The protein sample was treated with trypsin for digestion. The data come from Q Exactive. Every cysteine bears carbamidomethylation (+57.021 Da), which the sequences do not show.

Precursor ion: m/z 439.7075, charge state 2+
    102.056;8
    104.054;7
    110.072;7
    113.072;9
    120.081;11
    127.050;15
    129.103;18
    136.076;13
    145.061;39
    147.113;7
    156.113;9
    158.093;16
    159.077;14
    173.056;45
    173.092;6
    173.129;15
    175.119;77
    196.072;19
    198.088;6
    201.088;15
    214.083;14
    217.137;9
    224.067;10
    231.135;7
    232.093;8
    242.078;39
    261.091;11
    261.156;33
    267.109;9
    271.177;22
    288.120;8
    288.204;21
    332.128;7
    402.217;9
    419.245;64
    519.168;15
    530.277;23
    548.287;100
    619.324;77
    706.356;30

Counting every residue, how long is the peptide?
It has 8 residues.

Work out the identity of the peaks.
  175.119 y1+
  288.204 y2+
  419.245 y3+
  548.287 y4+
  619.324 y5+
  706.356 y6+
  173.056 b2+
  158.093 y1-NH3+
  271.177 y2-NH3+
  402.217 y3-NH3+
  530.277 y4-H2O+
  242.078 b3-H2O+
  145.061 a2+
  232.093 a3+
  159.077 int. SA
  173.092 int. AE-CO
  201.088 int. AE
  261.091 int. EM
  288.120 int. SAE
  332.128 int. AEM
  102.056 E immonium
  104.054 M immonium

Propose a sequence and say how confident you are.
DGSAEMLR
How sure: high

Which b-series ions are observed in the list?
b2.

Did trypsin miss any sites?
Zero missed sites.